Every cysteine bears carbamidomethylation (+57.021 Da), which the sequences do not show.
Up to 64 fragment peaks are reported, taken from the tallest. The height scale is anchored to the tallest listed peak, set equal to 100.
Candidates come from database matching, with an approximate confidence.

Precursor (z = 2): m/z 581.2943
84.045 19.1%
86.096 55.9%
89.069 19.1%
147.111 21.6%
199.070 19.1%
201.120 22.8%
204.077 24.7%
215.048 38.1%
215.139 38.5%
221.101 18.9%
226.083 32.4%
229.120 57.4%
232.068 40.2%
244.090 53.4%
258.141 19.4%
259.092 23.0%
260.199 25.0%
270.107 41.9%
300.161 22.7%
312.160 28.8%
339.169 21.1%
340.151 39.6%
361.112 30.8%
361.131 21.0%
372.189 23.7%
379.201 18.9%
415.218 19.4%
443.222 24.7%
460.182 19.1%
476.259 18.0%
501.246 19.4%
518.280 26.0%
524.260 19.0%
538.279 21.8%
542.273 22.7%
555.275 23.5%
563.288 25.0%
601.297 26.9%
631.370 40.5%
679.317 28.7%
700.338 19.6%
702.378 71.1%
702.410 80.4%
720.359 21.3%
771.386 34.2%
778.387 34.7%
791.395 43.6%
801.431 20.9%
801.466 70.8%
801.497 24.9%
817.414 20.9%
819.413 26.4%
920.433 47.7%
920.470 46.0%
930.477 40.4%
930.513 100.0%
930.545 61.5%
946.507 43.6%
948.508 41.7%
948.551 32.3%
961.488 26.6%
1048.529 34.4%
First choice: ACEVALEEIK
Probability correct: 99%
PTMs: only the fixed ones | Formula: C49H84N12O18S | Theoretical neutral mass: 1160.5747 Da | Error: -0.6 ppm | Explained intensity: 26% | Backbone bonds with an ion: 7 of 9 | Stretches of unproven order: A1-C2
Peaks accounted for:
m/z 84.045: Imm-E-H2O
m/z 86.096: Imm-L/I
m/z 147.111: y1
m/z 204.077: a2
m/z 260.199: y2
m/z 361.112: b3
m/z 460.182: b4
m/z 501.246: y4-NH3
m/z 518.280: y4
m/z 631.370: y5
m/z 702.410: y6
m/z 801.466: y7
m/z 930.513: y8

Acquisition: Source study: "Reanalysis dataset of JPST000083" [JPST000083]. Source organism: Homo sapiens. Recorded for this sample: strain: 414C2 induced pluripotent stem cell line; material: cells. Digestion enzyme: trypsin. The data come from TripleTOF 5600.